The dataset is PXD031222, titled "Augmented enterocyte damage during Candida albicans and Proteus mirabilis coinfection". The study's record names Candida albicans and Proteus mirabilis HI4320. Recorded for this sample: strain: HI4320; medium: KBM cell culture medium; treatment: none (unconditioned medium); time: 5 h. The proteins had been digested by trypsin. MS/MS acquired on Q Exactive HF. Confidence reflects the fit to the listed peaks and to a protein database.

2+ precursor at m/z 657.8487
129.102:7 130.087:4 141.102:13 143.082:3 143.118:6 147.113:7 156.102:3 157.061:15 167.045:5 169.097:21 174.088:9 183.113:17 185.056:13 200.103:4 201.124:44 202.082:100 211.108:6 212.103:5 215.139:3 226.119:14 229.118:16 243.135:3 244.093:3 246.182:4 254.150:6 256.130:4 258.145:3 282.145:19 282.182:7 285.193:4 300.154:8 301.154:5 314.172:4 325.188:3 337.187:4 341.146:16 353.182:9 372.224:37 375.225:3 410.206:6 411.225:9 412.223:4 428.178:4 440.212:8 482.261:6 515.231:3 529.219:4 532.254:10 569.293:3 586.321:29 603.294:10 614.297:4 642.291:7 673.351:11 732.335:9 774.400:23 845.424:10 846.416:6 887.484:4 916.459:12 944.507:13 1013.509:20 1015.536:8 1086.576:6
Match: EVAAGITSPNEVK
Posterior probability: 99%
Next best: none
Modifications: none; Chemical formula: C56H95N15O21; Mass error: +0.1 ppm; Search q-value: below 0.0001; Protein: D-lactate dehydrogenase (ldhA, B4ETR2); Location: 319-331; Organism: Proteus mirabilis; Measured neutral mass: 1313.683 Da; Residues the ladder does not order: E1-V2, P9-N10
Annotated peaks: 129.102 y1-H2O | 130.087 y1-NH3 | 147.113 y1 | 200.103 internal AAG | 201.124 a2 | 211.108 b2-H2O | 229.118 b2 | 246.182 y2 | 282.145 b3-H2O | 300.154 b3 | 341.146 internal PNE | 353.182 b4-H2O | 375.225 y3 | 410.206 b5-H2O | 428.178 internal SPNE | 440.212 internal PNEV | 569.293 y5-NH3 | 586.321 y5 | 673.351 y6 | 774.400 y7 | 887.484 y8 | 944.507 y9 | 1015.536 y10 | 1086.576 y11
Another precursor seems to contribute: SNVPALEAC(cam)PQK, 2+, precursor 657.33. Ions: 202.082 b2 | 301.154 b3 | 372.224 y3 | 532.254 y4 | 603.294 y5 | 732.335 y6 | 845.424 y7 | 916.459 y8 | 1013.509 y9